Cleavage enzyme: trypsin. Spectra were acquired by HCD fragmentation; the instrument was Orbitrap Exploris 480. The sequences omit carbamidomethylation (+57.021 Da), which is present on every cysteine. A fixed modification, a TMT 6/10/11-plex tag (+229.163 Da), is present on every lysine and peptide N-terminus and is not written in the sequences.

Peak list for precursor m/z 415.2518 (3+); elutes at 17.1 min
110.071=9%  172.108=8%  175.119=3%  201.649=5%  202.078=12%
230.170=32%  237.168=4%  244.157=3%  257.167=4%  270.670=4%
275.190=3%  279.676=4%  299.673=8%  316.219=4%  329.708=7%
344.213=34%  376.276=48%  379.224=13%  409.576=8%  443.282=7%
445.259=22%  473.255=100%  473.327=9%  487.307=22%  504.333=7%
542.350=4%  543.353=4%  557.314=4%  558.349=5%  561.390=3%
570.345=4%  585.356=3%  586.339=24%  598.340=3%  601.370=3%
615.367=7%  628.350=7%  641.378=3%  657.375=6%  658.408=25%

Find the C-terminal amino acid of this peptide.
K, lysine.

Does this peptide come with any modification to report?
Yes, the peptide bears dehydration on T5.

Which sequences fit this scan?
* NEIAT(-18.01)QK | 90%

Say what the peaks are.
tag ion = 230.170, y2-NH3++ = 244.157, a1 = 316.219, y4++ = 329.708, b1 = 344.213, y1 = 376.276, precursor-NH3+++ = 409.576, a2 = 445.259, b2 = 473.255, y2-NH3 = 487.307, y2 = 504.333, a3 = 558.349, y3-NH3 = 570.345, b3 = 586.339, y4-NH3 = 641.378, b4 = 657.375, y4 = 658.408

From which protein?
Magnesium-transporting ATPase, P-type 1 (mgtA, A0AAD0Z0D1, Chryseobacterium indologenes), residues 55 to 61.

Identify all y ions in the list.
y1, y2 and y4.

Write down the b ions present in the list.
b1, b2, b3 and b4.